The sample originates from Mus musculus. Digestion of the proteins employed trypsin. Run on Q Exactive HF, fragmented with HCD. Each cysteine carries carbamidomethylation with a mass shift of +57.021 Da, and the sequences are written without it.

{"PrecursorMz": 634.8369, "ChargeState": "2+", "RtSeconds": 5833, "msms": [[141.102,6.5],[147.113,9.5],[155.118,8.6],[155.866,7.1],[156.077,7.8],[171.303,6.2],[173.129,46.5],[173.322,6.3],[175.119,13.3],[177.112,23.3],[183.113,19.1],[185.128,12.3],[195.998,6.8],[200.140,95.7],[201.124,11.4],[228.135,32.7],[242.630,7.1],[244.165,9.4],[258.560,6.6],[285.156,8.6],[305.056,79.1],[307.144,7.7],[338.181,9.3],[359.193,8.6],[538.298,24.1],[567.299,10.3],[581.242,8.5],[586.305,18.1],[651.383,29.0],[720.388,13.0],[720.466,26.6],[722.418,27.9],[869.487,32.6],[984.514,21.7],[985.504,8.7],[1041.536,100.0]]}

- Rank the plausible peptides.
  NLGDFAISLYR - firm, 99%

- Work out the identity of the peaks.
  * 173.129 = internal IS-CO
* 175.119 = y1
* 183.113 = internal IS-H2O
* 185.128 = internal AI
* 200.140 = a2
* 201.124 = internal IS
* 228.135 = b2
* 285.156 = b3
* 338.181 = y2
* 538.298 = y4
* 651.383 = y5
* 722.418 = y6
* 869.487 = y7
* 984.514 = y8
* 1041.536 = y9

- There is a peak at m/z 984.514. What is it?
  The signal at m/z 984.514 is annotated y8: the last 8 residues (DFAISLYR), charge 1+.